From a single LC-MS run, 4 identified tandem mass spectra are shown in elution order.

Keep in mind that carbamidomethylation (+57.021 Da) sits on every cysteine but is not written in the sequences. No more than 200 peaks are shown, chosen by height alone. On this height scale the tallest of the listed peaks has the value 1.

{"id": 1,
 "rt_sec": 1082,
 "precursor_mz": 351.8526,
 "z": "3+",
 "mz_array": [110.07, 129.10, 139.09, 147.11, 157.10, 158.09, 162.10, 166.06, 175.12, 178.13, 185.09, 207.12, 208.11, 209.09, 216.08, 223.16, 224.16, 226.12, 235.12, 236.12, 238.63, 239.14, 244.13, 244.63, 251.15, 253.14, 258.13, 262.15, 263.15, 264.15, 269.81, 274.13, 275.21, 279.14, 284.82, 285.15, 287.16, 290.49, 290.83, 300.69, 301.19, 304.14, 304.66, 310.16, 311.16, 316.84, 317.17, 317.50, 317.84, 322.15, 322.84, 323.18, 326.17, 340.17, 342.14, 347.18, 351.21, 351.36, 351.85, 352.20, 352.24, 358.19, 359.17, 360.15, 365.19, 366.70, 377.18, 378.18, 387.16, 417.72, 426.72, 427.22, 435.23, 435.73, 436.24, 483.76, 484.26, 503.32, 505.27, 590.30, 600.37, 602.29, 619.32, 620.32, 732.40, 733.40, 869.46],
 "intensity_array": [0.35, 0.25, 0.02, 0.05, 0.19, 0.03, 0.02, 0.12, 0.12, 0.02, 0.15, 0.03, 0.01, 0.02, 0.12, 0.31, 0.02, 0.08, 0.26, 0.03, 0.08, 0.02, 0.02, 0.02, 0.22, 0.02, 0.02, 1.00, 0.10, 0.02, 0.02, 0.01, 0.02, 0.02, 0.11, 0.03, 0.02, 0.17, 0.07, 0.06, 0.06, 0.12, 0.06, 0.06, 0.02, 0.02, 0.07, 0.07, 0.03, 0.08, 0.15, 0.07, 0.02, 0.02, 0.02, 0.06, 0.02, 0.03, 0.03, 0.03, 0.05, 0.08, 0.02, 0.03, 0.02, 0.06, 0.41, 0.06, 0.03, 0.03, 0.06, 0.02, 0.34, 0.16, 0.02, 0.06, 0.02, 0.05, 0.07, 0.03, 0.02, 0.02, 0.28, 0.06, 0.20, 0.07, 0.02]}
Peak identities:
262.15,y2
377.18,y3
110.07,immonium H
435.23,b4
223.16,HI-28 internal
619.32,y5
235.12,PH internal
251.15,HI internal
732.40,y6
157.10,a2
290.49,y7(3+)
322.84,y8(3+)
185.09,b2
175.12,y1
304.14,b3-18
263.15,y2 isotope
358.19,y6-17(2+)
322.15,b3
290.83,y7(3+) isotope
323.18,y8(3+) isotope
733.40,y6 isotope
505.27,y4
366.70,y6(2+)
620.32,y5 isotope
310.16,y5(2+)
378.18,y3 isotope
483.76,y8(2+)
426.72,y7-17(2+)
236.12,PH internal isotope
360.15,y3-17
158.09,y1-17
207.12,PH-28 internal
351.85,p(3+)
427.22,y7-17(2+) isotope
359.17,y3-18
484.26,y8(2+) isotope
602.29,y5-17
224.16,HI-28 internal isotope
244.13,KD internal
244.63,y4-17(2+)
869.46,y7
436.24,b4 isotope
365.19,HIN internal
253.14,y4(2+)
Candidates, best first:
1. SPHINKDSR, 99%
Formula: C43H72N16O15

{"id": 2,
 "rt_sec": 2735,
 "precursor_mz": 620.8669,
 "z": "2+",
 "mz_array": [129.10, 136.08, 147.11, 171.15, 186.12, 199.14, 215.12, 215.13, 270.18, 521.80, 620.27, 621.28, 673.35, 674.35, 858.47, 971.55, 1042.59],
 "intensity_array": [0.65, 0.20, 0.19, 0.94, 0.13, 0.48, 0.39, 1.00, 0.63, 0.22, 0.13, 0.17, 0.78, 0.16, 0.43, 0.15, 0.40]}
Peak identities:
171.15,a2
673.35,y6
129.10,y1-18
270.18,b3
199.14,b2
858.47,y8
1042.59,y10
521.80,y10(2+)
147.11,y1
674.35,y6 isotope
971.55,y9
186.12,GK internal
Candidates, best first:
1. VVALGKPSDVQK, 90%
Formula: C55H97N15O17

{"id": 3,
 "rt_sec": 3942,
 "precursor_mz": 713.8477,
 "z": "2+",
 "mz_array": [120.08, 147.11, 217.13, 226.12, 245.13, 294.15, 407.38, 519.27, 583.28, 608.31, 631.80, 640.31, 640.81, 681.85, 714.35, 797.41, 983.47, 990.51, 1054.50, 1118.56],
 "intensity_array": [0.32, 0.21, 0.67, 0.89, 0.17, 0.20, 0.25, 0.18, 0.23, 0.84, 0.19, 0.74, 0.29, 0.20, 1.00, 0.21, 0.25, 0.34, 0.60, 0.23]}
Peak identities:
226.12,PQ internal
608.31,y12-64(2+)
640.31,y12(2+)
217.13,a2
1054.50,y10
990.51,y10-64
120.08,immonium F
640.81,y12(2+) isotope
983.47,y9
583.28,y5
797.41,y7
147.11,y1
294.15,y2
681.85,p-64(2+)
631.80,y12-17(2+)
519.27,y5-64
245.13,b2
Candidates, best first:
1. FPQADATLTTSM(+15.99)K, 99%
Formula: C61H99N15O22S

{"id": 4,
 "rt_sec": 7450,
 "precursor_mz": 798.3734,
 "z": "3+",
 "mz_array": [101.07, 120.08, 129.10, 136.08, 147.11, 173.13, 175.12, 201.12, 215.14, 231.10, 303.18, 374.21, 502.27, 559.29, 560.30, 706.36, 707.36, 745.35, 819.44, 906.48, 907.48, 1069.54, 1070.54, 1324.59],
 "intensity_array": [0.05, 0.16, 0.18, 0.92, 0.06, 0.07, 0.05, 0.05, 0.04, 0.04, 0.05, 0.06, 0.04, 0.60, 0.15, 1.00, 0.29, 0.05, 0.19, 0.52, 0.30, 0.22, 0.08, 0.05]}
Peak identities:
706.36,y7
136.08,immonium Y
559.29,y6
906.48,y9
907.48,y9 isotope
707.36,y7 isotope
1069.54,y10
819.44,y8
120.08,immonium F
560.30,y6 isotope
1070.54,y10 isotope
173.13,SI-28 internal
374.21,y4
175.12,y1
745.35,b6
303.18,y3
101.07,immonium Q
201.12,SI internal
502.27,y5
231.10,TE internal
215.14,LT internal
Candidates, best first:
1. MDKEQLTEEGYYSIFGQAGAR, 99%
Formula: C104H157N27O36S

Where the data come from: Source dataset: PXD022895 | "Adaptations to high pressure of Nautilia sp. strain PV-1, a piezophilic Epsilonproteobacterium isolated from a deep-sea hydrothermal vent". Sample source (organism): Nautilia sp. PV-1. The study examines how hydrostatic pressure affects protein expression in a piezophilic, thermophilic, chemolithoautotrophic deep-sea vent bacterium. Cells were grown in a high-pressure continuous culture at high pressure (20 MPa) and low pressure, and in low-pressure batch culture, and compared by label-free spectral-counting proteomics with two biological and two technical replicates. The sample: strain: PV-1; material: cells; genome: NZ_CP026530. The proteins were cleaved with trypsin. MS used: Q Exactive HF.